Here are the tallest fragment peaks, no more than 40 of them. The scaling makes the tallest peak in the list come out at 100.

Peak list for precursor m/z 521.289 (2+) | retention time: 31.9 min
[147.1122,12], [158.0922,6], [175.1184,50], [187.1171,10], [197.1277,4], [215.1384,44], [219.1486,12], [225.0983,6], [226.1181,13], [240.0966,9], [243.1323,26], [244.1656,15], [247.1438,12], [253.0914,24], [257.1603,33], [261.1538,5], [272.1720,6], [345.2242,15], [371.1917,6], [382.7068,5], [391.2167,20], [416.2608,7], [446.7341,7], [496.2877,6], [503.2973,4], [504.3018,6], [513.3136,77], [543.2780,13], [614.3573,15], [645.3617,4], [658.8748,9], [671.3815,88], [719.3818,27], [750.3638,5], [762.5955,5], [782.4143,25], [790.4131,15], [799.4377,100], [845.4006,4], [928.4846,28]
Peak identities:
175.12 → y1 +R
345.22 → y3 +GI
416.26 → y4 +A
513.31 → y5 +P
257.16 → y5 2+
614.36 → y6 +T
671.38 → y7 +G
799.44 → y8 +Q
928.48 → y9 +E
243.13 → b2 +IE
371.19 → b3 +Q
158.09 → y1-NH3
496.29 → y5-NH3
782.41 → y8-NH3
391.22 → y8-H2O 2+
215.14 → a2
226.12 → int. PAG
Call: IEQGTPAGIR (99%)
Molecular formula: C44H76N14O15; Monoisotopic mass: 1040.5615 Da; Cleavages seen: 8 of 9; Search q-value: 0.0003; Order taken from the database: G8-I9

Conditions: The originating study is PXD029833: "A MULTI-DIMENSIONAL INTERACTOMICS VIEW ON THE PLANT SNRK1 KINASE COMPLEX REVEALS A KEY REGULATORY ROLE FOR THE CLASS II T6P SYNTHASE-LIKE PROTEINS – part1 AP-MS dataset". Species: Arabidopsis thaliana. Enzyme: trypsin.